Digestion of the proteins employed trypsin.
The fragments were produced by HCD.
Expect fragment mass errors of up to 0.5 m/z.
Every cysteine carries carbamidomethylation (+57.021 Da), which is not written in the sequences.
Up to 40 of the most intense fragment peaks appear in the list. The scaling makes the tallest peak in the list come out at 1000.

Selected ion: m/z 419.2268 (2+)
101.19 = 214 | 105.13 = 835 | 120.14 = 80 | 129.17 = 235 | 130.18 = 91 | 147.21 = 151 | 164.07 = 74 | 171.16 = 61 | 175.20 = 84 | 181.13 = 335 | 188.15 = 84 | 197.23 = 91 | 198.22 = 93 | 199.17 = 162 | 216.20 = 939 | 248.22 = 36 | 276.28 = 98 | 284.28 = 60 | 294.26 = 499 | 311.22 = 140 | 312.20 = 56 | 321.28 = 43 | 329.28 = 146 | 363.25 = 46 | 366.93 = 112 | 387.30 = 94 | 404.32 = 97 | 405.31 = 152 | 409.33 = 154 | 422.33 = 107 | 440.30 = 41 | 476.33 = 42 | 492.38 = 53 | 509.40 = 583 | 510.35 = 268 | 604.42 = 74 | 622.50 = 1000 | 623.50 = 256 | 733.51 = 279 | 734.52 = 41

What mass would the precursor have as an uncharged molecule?
In daltons, 836.439, from (m/z − 1.00728) × 2.

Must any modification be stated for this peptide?
No, none.

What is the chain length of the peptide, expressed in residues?
Its length is 7 residues.

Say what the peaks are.
y1 +K: 147.21
y2 +F: 294.26
y3 +Q: 422.33
y4 +S: 509.40
y5 +L: 622.50
b2 +SQ: 216.20
b3 +L: 329.28
y1-H2O: 129.17
y2-H2O: 276.28
y3-H2O: 404.32
y3-NH3: 405.31
y4-NH3: 492.38
y5-H2O: 604.42
y6-NH3: 733.51
y6-H2O++: 366.93
b2-H2O: 198.22
b2-NH3: 199.17
b3-H2O: 311.22
a2: 188.15
immonium F: 120.14
y4 M+1: 510.35
y5 M+1: 623.50
y6-NH3 M+1: 734.52

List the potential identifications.
SQLSQFK
Probability: 99%
Competing matches: -

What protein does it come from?
DNA-directed RNA polymerase subunit beta (rpoB, Q9RVV9), residues 418 to 424.

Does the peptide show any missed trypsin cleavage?
No, none.